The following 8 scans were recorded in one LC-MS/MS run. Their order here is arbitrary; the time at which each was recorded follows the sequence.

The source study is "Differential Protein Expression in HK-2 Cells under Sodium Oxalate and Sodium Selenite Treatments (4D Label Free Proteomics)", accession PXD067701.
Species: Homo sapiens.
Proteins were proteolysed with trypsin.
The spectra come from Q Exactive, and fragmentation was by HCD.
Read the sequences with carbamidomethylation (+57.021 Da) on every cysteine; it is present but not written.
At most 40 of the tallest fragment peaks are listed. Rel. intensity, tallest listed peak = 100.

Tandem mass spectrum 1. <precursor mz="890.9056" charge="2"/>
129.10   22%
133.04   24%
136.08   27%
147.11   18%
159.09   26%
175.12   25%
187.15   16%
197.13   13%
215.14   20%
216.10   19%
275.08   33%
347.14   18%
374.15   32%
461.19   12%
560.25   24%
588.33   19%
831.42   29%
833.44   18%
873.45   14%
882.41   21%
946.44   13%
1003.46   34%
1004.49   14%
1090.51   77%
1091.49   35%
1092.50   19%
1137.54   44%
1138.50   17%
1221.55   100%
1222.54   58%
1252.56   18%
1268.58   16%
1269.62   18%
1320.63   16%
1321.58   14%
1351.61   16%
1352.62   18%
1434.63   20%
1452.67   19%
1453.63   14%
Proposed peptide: SVCNVMSGDQDNWLR
Certainty: 0.99
Other possibilities: -
Assigned peaks: 1221.55 y10, 1090.51 y9, 1003.46 y8, 374.15 int(VCN), 831.42 y6, 159.09 immonium W, 175.12 y1, 133.04 immonium C(cam), 560.25 b5, 1434.63 y12, 588.33 y4, 347.14 b3, 1320.63 y11, 946.44 y7, 461.19 b4
Eluted at 51.8 min

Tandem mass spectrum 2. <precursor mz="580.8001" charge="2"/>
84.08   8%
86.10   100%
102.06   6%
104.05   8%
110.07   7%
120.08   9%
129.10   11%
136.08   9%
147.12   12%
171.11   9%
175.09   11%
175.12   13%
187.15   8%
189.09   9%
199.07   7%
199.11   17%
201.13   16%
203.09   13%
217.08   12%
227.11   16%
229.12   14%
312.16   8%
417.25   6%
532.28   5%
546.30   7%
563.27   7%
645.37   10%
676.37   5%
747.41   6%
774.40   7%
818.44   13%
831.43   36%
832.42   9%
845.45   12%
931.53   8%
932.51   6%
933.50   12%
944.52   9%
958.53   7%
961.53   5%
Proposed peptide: DTLGELDLER
Certainty: 0.99
Other possibilities: -
Assigned peaks: 86.10 immonium L/I, 831.43 y7, 201.13 int(LD-CO), 229.12 int(LD), 175.12 y1, 217.08 b2, 645.37 y5, 189.09 a2, 944.52 y8, 171.11 int(LG), 312.16 b3-H2O, 774.40 y6, 199.07 b2-H2O, 417.25 y3, 102.06 immonium E, 532.28 y4
Eluted at 48.0 min

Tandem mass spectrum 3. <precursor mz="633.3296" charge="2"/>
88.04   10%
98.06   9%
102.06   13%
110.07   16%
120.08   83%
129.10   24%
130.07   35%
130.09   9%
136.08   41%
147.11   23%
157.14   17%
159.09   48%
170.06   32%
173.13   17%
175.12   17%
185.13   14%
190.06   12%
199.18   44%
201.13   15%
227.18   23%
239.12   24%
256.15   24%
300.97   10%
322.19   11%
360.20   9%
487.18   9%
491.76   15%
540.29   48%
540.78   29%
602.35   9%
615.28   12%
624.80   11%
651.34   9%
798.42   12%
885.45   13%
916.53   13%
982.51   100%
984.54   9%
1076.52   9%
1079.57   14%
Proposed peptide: WPPSFLSEFR
Certainty: 0.99
Other possibilities: -
Assigned peaks: 982.51 y8, 120.08 immonium F, 540.29 y9^2, 159.09 immonium W, 256.15 a2, 173.13 int(LS-CO), 175.12 y1, 201.13 int(LS), 491.76 y8^2, 1079.57 y9, 885.45 y7, 102.06 immonium E, 798.42 y6, 322.19 y2
Eluted at 107.6 min

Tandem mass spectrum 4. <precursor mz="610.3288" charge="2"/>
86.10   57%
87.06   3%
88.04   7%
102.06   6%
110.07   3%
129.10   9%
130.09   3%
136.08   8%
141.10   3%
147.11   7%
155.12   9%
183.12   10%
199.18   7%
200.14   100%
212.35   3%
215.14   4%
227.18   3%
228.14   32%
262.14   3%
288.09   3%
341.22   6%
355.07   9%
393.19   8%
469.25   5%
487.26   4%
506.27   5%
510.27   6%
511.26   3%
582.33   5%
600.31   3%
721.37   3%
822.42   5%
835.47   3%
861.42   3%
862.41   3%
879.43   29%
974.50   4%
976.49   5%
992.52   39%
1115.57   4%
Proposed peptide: NILGTNTIMDK
Certainty: 0.99
Other possibilities: -
Assigned peaks: 200.14 a2, 86.10 immonium L/I, 992.52 y9, 228.14 b2, 879.43 y8, 129.10 y1-H2O, 393.19 y3, 199.18 int(IL-CO), 147.11 y1, 88.04 immonium D, 341.22 b3, 822.42 y7, 506.27 y4, 974.50 y9-H2O, 215.14 int(TI), 721.37 y6, 262.14 y2, 227.18 int(IL), 862.41 y8-NH3, 130.09 y1-NH3, 87.06 a1, 861.42 y8-H2O
Eluted at 39.8 min

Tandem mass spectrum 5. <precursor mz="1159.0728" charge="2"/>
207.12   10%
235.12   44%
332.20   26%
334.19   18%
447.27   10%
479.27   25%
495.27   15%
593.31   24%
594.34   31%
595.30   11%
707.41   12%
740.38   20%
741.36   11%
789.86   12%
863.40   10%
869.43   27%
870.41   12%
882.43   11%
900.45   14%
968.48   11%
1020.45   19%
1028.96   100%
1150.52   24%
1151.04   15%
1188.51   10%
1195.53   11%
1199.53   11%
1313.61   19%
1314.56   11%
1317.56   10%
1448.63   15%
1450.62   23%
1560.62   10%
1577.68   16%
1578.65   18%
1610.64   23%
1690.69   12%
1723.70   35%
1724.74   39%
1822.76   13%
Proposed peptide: LFPHVLCHNCAVEFNFGQK
Certainty: 0.99
Other possibilities: -
Assigned peaks: 235.12 int(PH), 594.34 b5, 869.43 y7, 332.20 y3, 479.27 y4, 593.31 y5, 740.38 y6, 1313.61 y11, 334.19 int(PHV), 495.27 b4, 968.48 y8
Eluted at 64.1 min

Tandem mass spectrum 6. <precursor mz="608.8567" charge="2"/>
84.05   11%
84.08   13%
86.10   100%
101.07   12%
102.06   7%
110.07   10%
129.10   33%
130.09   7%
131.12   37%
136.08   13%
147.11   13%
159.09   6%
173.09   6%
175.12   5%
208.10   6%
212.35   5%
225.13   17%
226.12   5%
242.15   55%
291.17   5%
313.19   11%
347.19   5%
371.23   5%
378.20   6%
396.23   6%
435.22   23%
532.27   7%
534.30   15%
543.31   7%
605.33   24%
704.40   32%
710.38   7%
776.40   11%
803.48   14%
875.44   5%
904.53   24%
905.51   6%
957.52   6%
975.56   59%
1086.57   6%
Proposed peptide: LQATVVAVGSGSK
Certainty: 0.99
Other possibilities: -
Assigned peaks: 86.10 immonium L/I, 975.56 y11, 242.15 b2, 129.10 y1-H2O, 704.40 y8, 605.33 y7, 904.53 y10, 435.22 y5, 225.13 b2-NH3, 534.30 y6, 803.48 y9, 147.11 y1, 84.08 immonium K-NH3, 101.07 immonium Q, 313.19 b3, 84.05 immonium Q-NH3, 543.31 y12-H2O^2, 130.09 y1-NH3, 396.23 b4-H2O, 378.20 y4, 173.09 int(AT), 291.17 y3, 371.23 int(ATVV)
Eluted at 23.4 min

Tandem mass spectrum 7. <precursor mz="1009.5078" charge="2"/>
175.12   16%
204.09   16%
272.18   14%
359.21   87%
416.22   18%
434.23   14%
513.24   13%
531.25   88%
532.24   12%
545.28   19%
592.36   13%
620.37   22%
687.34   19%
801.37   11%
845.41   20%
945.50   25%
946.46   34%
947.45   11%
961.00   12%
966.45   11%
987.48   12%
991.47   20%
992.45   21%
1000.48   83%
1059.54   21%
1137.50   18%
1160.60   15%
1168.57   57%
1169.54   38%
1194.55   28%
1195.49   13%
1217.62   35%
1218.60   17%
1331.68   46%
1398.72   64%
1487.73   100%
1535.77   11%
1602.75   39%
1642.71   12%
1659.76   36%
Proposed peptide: KGTEN[+0.9840]GVNGTLTSNVADSPR
Certainty: 0.98
Other possibilities: -
Assigned peaks: 1487.73 y15, 531.25 b5, 359.21 y3, 1000.48 prec-H2O^2, 1331.68 y13, 1602.75 y16, 1659.76 b17, 1217.62 y12, 946.46 y9, 1059.54 y10, 845.41 y8, 687.34 b7, 545.28 y5, 416.22 b4, 175.12 y1, 1160.60 y11, 272.18 y2, 513.24 b5-H2O, 801.37 b8
Eluted at 19.5 min

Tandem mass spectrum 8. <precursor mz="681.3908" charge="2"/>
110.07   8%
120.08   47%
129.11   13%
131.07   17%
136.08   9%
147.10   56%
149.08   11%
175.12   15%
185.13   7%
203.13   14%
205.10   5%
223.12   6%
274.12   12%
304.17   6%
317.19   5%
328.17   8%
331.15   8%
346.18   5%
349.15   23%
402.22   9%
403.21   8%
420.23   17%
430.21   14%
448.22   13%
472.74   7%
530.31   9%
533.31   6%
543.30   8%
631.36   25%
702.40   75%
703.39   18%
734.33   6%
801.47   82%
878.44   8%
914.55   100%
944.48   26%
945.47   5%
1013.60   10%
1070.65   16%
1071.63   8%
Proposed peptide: GSFGVLVATNVAAR
Certainty: 0.99
Other possibilities: -
Assigned peaks: 914.55 y9, 801.47 y8, 702.40 y7, 120.08 immonium F, 631.36 y6, 349.15 b4, 420.23 a5, 1070.65 y11, 175.12 y1, 430.21 b5-H2O, 448.22 b5, 274.12 b3-H2O, 530.31 y5, 331.15 b4-H2O, 543.30 b6-H2O, 304.17 int(FGV), 205.10 int(FG), 317.19 y3
Eluted at 62.5 min